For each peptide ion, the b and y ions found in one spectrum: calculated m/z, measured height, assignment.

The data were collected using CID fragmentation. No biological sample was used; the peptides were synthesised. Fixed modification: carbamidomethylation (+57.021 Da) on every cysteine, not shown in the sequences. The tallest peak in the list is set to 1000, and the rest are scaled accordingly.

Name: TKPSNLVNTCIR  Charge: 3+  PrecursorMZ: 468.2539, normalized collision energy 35
175.119/36 <y1>
224.620/5 <y3++>
230.150/141 <b2>
275.144/33 <y4++>
288.203/30 <y2>
321.184/191 <b6++>
332.166/196 <y5++>
370.719/795 <b7++>
381.700/79 <y6++>
414.235/53 <b4>
427.740/90 <b8++>
438.242/52 <y7++>
448.234/86 <y3>
478.264/19 <b9++>
495.263/14 <y8++>
528.278/44 <b5>
549.281/144 <y4>
558.279/11 <b10++>
587.306/155 <y10++>
614.821/33 <b11++>
641.362/339 <b6>
651.353/6 <y11++>
663.324/1000 <y5>
740.430/135 <b7>
762.393/52 <y6>
854.473/19 <b8>
955.521/1 <b9>

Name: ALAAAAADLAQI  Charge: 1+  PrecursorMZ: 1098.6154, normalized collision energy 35
327.203/6 <b4>
331.198/1 <y3>
398.240/25 <b5>
444.282/2 <y4>
469.277/69 <b6>
540.314/93 <b7>
559.309/4 <y5>
630.346/23 <y6>
655.341/265 <b8>
701.383/23 <y7>
768.425/858 <b9>
772.420/30 <y8>
839.462/1000 <b10>
843.457/26 <y9>
914.494/20 <y10>
967.521/686 <b11>
1027.578/1 <y11>

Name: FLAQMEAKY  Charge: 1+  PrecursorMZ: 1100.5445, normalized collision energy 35
332.197/299 <b3>
381.213/167 <y3>
460.255/400 <b4>
510.256/216 <y4>
591.296/728 <b5>
641.296/226 <y5>
720.339/540 <b6>
769.355/222 <y6>
791.376/1000 <b7>
840.392/272 <y7>
919.471/258 <b8>
953.476/53 <y8>

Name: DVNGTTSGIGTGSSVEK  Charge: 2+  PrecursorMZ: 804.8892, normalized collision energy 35
276.155/33 <y2>
329.146/22 <b3>
375.224/30 <y3>
386.167/29 <b4>
439.235/4 <y9++>
462.256/76 <y4>
467.746/1 <y10++>
487.215/51 <b5>
511.262/6 <y11++>
549.288/69 <y5>
561.786/9 <y12++>
588.262/38 <b6>
606.309/220 <y6>
612.309/10 <y13++>
675.294/55 <b7>
697.842/338 <y15++>
707.357/166 <y7>
732.316/44 <b8>
747.376/45 <y16++>
764.378/1000 <y8>
845.400/219 <b9>
877.463/130 <y9>
902.421/49 <b10>
934.484/339 <y10>
1003.469/90 <b11>
1021.516/317 <y11>
1060.491/21 <b12>
1122.564/300 <y12>
1147.523/30 <b13>
1223.611/58 <y13>
1234.555/16 <b14>
1280.633/95 <y14>
1333.623/28 <b15>
1394.676/16 <y15>
1462.666/40 <b16>

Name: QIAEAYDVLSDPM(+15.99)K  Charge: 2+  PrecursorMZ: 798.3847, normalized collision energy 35
242.150/104 <b2>
294.148/102 <y2>
313.187/74 <b3>
391.201/865 <y3>
403.210/30 <y7++>
442.230/142 <b4>
506.228/434 <y4>
513.267/157 <b5>
542.255/98 <y9++>
577.774/98 <y10++>
593.260/1000 <y5>
642.295/187 <y11++>
676.330/352 <b6>
677.813/237 <y12++>
706.344/833 <y6>
734.355/534 <y13++>
791.357/79 <b7>
805.412/172 <y7>
890.425/290 <b8>
920.439/743 <y8>
1003.509/449 <b9>
1083.503/756 <y9>
1090.542/323 <b10>
1154.540/571 <y10>
1205.568/410 <b11>
1283.582/169 <y11>
1302.621/22 <b12>
1354.620/569 <y12>
1449.657/195 <b13>
1467.704/44 <y13>

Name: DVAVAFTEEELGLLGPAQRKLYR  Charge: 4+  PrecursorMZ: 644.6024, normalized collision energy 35
193.792/1 <y4+++>
226.137/1 <y3++>
245.826/2 <y5+++>
288.512/5 <y6+++>
290.184/1 <y4++>
312.191/3 <y7+++>
344.542/2 <y8+++>
363.549/1 <y9+++>
368.235/2 <y5++>
401.244/3 <y10+++>
438.938/5 <y11+++>
451.266/2 <y3>
456.245/32 <b5>
457.945/15 <y12+++>
467.783/2 <y7++>
495.640/1 <y13+++>
538.654/3 <y14+++>
544.820/31 <y9++>
579.361/9 <y4>
581.669/7 <y15+++>
601.362/23 <y10++>
624.683/15 <y16+++>
704.361/8 <b7>
735.462/16 <y5>
742.957/11 <y13++>
746.742/4 <b21+++>
787.769/1000 <y21+++>
801.097/4 <b22+++>
807.478/20 <y14++>
833.404/3 <b8>
863.521/1 <y6>
871.999/26 <y15++>
934.558/1 <y7>
936.521/23 <y16++>
962.447/1 <b9>
987.044/45 <y17++>
1031.611/1 <y8>
1060.579/22 <y18++>
1088.632/2 <y9>
1091.489/3 <b10>
1096.097/37 <y19++>
1119.610/1 <b21++>
1145.631/1 <y20++>
1201.716/1 <y10>
1204.573/1 <b11>
1230.684/1 <y22++>
1261.595/2 <b12>
1314.800/1 <y11>
1374.679/1 <b13>
1487.763/1 <b14>
1544.784/1 <b15>

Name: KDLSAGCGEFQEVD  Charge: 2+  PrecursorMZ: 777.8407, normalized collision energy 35
233.113/33 <y2>
244.129/28 <b2>
357.213/82 <b3>
362.156/37 <y3>
395.182/15 <b8++>
444.245/95 <b4>
490.214/40 <y4>
515.282/141 <b5>
533.237/36 <b10++>
572.304/69 <b6>
597.266/37 <b11++>
637.283/151 <y5>
661.788/450 <b12++>
711.322/1000 <b13++>
732.334/185 <b7>
766.325/40 <y6>
789.356/19 <b8>
823.347/78 <y7>
918.399/214 <b9>
983.378/39 <y8>
1040.399/193 <y9>
1065.467/219 <b10>
1111.436/107 <y10>
1193.526/236 <b11>
1198.468/112 <y11>
1311.552/12 <y12>
1322.568/195 <b12>
1421.637/2 <b13>